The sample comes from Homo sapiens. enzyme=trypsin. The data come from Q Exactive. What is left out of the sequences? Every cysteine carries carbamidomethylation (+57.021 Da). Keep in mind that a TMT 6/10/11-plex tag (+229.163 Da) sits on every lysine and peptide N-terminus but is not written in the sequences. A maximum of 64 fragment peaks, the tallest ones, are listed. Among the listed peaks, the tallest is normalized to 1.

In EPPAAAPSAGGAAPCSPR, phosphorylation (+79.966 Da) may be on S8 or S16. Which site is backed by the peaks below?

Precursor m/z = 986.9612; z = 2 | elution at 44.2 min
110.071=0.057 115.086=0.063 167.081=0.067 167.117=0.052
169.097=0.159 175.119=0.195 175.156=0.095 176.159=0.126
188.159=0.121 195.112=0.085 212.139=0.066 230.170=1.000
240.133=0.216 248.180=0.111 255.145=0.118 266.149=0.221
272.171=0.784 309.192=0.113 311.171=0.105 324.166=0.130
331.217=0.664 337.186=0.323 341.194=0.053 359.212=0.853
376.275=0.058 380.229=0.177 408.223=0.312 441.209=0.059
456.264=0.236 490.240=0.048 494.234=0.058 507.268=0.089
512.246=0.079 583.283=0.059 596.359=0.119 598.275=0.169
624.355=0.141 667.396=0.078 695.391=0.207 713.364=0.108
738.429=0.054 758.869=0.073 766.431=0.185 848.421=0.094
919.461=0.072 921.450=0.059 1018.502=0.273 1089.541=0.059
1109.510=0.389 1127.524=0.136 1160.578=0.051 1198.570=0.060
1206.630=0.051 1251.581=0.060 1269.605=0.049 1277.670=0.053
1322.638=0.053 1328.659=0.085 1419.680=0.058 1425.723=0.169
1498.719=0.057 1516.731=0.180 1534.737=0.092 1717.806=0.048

Modification at S16 explains b12 at 1206.630, b13 at 1277.670 and b15 at 1534.737; modification at S8 does not. The site of modification is S16; the peptide is EPPAAAPSAGGAAPCS[Phospho]PR.

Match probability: 99%
Ions assigned: whole tag 230.170, b1 359.212, y2 272.171, a1 331.217, y12-H3PO4 1109.510, internal PPAA 337.186, internal PPAAA 408.223, b2 456.264, internal PPA 266.149, internal PAA 240.133, b5 695.391, y1 175.119, b6 766.431, b15-H2O 1516.731, y5-H3PO4 598.275, internal PA 169.097, b4 624.355, a4 596.359, y2-NH3 255.145, internal PAAA 311.171, b15 1534.737, internal PP 195.112, a5 667.396, y17-H3PO4++ 758.869, y14-H3PO4 1251.581, internal PSAGGA 441.209, y16-H3PO4 1419.680, a6 738.429, b13 1277.670, y3-H3PO4 341.194, internal PP-CO 167.117, b12 1206.630